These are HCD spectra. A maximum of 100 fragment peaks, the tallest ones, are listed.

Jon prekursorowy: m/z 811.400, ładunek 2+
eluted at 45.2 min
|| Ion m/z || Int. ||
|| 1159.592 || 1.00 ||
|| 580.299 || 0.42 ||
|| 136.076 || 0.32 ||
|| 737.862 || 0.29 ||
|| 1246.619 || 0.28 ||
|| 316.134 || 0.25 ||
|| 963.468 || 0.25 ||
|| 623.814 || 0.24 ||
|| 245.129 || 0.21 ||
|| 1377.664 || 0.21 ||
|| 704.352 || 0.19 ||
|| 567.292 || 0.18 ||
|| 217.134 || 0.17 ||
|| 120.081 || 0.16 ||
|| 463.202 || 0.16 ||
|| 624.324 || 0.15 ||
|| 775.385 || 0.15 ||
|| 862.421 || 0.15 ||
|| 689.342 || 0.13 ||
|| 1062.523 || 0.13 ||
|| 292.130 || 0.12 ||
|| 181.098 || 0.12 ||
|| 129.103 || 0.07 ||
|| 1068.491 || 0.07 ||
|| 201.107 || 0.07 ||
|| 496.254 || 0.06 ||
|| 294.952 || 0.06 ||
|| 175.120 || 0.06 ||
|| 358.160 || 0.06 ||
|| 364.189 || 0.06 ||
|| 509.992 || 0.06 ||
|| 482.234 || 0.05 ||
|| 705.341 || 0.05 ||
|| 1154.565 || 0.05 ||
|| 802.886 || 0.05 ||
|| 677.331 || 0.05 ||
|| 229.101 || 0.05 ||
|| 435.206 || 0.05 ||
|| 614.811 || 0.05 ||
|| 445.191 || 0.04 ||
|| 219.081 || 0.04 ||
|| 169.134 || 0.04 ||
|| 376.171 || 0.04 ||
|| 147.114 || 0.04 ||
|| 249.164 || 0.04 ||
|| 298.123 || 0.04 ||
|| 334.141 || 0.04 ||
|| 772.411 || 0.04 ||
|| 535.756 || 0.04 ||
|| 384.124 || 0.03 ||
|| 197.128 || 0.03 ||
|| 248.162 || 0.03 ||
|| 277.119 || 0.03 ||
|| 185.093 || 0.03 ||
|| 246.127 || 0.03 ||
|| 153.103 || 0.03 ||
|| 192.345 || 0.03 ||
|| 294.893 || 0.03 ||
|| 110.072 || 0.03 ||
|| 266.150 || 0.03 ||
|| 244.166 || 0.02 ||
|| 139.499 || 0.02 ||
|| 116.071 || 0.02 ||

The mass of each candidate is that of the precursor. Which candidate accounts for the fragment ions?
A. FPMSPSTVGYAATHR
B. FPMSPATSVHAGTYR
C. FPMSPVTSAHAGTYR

Option C.

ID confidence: very strong, 99%
Matched peaks: 110.072 -> immonium H, 120.081 -> immonium F, 136.076 -> immonium Y, 169.134 -> PV-CO internal, 175.120 -> y1, 185.093 -> SP internal, 197.128 -> PV internal, 201.107 -> PM-CO internal, 217.134 -> a2, 219.081 -> MS internal, 229.101 -> PM internal, 245.129 -> b2, 298.123 -> PMS-H2O internal, 316.134 -> PMS internal, 358.160 -> b3-H2O, 376.171 -> b3, 435.206 -> a4, 445.191 -> b4-H2O, 463.202 -> b4, 482.234 -> y9²⁺, 496.254 -> y4, 567.292 -> y5, 580.299 -> y11²⁺, 614.811 -> y12-H2O²⁺, 623.814 -> y12²⁺, 689.342 -> y13²⁺, 704.352 -> y6, 737.862 -> y14²⁺, 775.385 -> y7, 802.886 -> parent-NH3²⁺, 862.421 -> y8, 963.468 -> y9, 1159.592 -> y11, 1246.619 -> y12, 1377.664 -> y13